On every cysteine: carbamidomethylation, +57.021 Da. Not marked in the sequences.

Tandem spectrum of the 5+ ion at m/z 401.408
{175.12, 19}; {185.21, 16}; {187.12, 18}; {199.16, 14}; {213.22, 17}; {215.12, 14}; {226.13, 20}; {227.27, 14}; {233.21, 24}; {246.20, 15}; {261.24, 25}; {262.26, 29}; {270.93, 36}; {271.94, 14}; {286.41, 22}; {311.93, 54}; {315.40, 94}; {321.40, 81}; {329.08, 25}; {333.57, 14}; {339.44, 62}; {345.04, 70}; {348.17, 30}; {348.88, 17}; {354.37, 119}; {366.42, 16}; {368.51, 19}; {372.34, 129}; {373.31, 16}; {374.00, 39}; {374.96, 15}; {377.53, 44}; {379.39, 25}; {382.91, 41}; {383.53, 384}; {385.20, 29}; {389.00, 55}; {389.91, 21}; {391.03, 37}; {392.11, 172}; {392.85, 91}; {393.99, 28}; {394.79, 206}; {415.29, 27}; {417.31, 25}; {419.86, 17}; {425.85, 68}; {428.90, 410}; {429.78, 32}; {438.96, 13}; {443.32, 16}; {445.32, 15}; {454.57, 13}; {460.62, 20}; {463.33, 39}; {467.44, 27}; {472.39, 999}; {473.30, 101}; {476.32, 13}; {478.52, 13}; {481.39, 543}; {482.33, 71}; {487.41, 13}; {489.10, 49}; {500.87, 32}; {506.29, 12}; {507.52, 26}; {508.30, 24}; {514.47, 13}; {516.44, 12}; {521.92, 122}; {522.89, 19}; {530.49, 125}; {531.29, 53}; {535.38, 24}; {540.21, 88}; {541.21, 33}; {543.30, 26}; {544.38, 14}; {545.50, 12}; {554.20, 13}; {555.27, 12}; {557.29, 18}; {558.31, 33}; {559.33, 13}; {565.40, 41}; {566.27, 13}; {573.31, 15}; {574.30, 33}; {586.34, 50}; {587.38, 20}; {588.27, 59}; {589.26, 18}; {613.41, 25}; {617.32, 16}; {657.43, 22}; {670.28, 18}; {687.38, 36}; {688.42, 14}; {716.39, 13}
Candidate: TDKPDLYQVSISDEHKK (0.99)
PTMs: none | Calculated monoisotopic mass: 2002.0007 Da | Matched intensity: 41% | Bond coverage: 4 of 16 | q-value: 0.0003 | From protein: Translocon-associated protein subunit delta (CGI_10009415, K1RCT2) | Organism: Magallana gigas | Precursor neutral mass: 2002.004 Da
Fragment ions: 472.39 (y8²⁺); 481.39 (b8²⁺); 428.90 (y7²⁺); 372.34 (y6²⁺); 521.92 (y9²⁺ or b9-H2O²⁺); 315.40 (y8³⁺); 540.21 (b5-NH3)

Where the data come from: Sample origin: Magallana gigas. Sample details: material: gill mitochondria; extract: phosphoprotein-enriched mitochondrial proteins. Protease: trypsin. Fragment m/z values are accurate only to about 0.5.